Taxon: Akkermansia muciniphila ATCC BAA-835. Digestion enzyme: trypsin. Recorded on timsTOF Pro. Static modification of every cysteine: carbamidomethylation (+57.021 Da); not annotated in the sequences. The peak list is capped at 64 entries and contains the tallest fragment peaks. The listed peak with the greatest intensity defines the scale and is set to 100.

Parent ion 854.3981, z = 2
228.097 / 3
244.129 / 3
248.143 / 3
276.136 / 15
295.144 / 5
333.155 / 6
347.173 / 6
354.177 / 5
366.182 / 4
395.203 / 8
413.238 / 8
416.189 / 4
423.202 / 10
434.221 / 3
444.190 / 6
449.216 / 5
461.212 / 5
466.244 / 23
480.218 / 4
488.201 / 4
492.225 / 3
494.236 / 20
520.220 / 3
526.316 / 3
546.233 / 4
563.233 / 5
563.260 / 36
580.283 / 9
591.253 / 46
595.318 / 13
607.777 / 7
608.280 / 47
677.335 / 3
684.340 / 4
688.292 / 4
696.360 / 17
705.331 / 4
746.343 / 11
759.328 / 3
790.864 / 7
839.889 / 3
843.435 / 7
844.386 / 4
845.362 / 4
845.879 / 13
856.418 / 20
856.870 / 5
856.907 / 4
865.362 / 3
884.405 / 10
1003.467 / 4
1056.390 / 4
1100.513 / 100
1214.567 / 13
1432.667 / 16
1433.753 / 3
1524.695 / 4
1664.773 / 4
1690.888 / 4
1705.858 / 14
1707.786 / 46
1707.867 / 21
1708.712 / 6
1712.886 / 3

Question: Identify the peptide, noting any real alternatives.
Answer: GAFFANPCFTQIHPT (99%)

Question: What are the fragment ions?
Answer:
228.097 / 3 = none
244.129 / 3 = none
248.143 / 3 = a3
276.136 / 15 = b3
295.144 / 5 = int FF
333.155 / 6 = int FAN
347.173 / 6 = none
354.177 / 5 = y3
366.182 / 4 = int AFF
395.203 / 8 = a4
413.238 / 8 = none
416.189 / 4 = none
423.202 / 10 = b4
434.221 / 3 = none
444.190 / 6 = none
449.216 / 5 = none
461.212 / 5 = none
466.244 / 23 = a5
480.218 / 4 = none
488.201 / 4 = none
492.225 / 3 = none
494.236 / 20 = b5
520.220 / 3 = none
526.316 / 3 = none
546.233 / 4 = none
563.233 / 5 = none
563.260 / 36 = none
580.283 / 9 = a6
591.253 / 46 = b6-NH3
595.318 / 13 = y5
607.777 / 7 = y10 2+
608.280 / 47 = b6
677.335 / 3 = a7
684.340 / 4 = none
688.292 / 4 = none
696.360 / 17 = y6
705.331 / 4 = b7
746.343 / 11 = b13 2+
759.328 / 3 = none
790.864 / 7 = none
839.889 / 3 = none
843.435 / 7 = y7
844.386 / 4 = none
845.362 / 4 = none
845.879 / 13 = parent-NH3 2+
856.418 / 20 = none
856.870 / 5 = none
856.907 / 4 = none
865.362 / 3 = b8
884.405 / 10 = none
1003.467 / 4 = y8
1056.390 / 4 = none
1100.513 / 100 = y9
1214.567 / 13 = y10
1432.667 / 16 = y12
1433.753 / 3 = none
1524.695 / 4 = none
1664.773 / 4 = none
1690.888 / 4 = none
1705.858 / 14 = none
1707.786 / 46 = parent
1707.867 / 21 = none
1708.712 / 6 = none
1712.886 / 3 = none

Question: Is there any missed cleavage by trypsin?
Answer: No, none.

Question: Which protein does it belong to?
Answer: succinate dehydrogenase (Amuc_0985, B2UQS9), residues 262 to 276.

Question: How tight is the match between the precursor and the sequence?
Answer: Calculation gives m/z 854.4010, hence an error of -3.4 ppm.